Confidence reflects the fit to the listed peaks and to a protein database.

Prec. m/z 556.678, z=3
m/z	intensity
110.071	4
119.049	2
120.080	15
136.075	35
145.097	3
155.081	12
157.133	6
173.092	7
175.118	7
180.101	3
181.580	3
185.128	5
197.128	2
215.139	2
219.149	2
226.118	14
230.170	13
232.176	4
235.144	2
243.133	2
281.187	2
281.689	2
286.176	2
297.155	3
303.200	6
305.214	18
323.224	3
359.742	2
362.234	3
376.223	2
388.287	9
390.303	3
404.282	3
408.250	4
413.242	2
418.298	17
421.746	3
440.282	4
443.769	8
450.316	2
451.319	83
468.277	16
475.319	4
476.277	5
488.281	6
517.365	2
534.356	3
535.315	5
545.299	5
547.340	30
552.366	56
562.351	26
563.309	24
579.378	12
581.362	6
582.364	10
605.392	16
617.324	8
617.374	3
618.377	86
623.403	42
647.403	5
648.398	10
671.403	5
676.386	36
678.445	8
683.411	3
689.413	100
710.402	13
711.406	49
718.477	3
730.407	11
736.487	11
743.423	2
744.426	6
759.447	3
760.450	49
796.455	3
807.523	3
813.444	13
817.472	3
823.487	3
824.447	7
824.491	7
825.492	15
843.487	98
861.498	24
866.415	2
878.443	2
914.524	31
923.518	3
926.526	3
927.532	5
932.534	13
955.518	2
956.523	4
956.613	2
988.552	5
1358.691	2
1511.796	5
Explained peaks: 451.319 y1 | 552.366 y2 | 623.403 y3 | 736.487 y4 | 807.523 y5 | 418.298 b1 | 547.340 b2 | 618.377 b3 | 689.413 b4 | 760.450 b5 | 861.498 b6 | 932.534 b7 | 534.356 y2-H2O | 605.392 y3-H2O | 303.200 y3-H2O^2+ | 718.477 y4-H2O | 359.742 y4-H2O^2+ | 671.403 b4-H2O | 843.487 b6-H2O | 914.524 b7-H2O | 390.303 a1 | 145.097 int(AT-CO) | 155.081 int(AT-H2O) | 157.133 int(AL-CO) | 173.092 int(AT) | 185.128 int(AL) | 286.176 int(TAL) | 305.214 cleaved tag
Top candidate: [+304.2071]-LEAAATALATK[+304.2071] (99%)
Mods: a TMTpro tag on the N-terminus and a TMTpro tag on K11; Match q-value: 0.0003; From protein: Large ribosomal subunit protein uL4 (Rpl4, Q9D8E6)

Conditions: Species of origin: Mus musculus. Sample details: material: chondrocytes; extract: total protein (unenriched); fraction: 02. Proteins were proteolysed with trypsin. Mass spectrometer used: Orbitrap Fusion Lumos.